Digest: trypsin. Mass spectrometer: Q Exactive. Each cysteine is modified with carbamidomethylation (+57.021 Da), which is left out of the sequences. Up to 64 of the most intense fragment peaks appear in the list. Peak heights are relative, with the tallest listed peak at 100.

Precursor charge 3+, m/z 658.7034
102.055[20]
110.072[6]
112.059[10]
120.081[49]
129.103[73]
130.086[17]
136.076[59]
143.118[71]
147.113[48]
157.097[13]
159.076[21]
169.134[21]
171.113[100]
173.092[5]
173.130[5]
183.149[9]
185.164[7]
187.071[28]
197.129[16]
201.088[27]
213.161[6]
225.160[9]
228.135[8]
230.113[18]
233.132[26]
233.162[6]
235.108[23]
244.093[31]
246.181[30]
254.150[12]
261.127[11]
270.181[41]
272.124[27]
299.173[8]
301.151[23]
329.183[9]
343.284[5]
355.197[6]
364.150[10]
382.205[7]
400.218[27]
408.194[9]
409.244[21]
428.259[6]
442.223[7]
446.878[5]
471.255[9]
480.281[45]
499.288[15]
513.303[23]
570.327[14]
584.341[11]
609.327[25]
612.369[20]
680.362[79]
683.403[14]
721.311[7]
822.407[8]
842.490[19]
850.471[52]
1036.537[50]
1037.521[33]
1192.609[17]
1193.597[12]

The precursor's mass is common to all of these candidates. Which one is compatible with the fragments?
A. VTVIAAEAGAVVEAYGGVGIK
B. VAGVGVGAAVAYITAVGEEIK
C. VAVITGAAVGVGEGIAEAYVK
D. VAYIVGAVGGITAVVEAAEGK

Chosen: C (VAVITGAAVGVGEGIAEAYVK).

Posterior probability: 99%
Peak assignments:
| m/z | ion |
|---|---|
| 147.113 | y1 +K |
| 246.181 | y2 +V |
| 409.244 | y3 +Y |
| 480.281 | y4 +A |
| 609.327 | y5 +E |
| 680.362 | y6 +A |
| 850.471 | y8 +GI |
| 1036.537 | y10 +GE |
| 1192.609 | y12 +GV |
| 171.113 | b2 +VA |
| 270.181 | b3 +V |
| 612.369 | b7 |
| 683.403 | b8 +A |
| 129.103 | y1-H2O |
| 130.086 | y1-NH3 |
| 143.118 | a2 |
| 157.097 | int VG |
| 159.076 | int TG |
| 173.092 | int AE-CO |
| 185.164 | int VI-CO |
| 187.071 | int GE |
| 201.088 | int AE |
| 213.161 | int VI |
| 228.135 | int AVG |
| 230.113 | int TGA |
| 235.108 | int AY |
| 244.093 | int GEG |
| 272.124 | int AEA |
| 299.173 | int GAAV |
| 301.151 | int TGAA |
| 364.150 | int EAY |
| 102.055 | imm E |
| 136.076 | imm Y |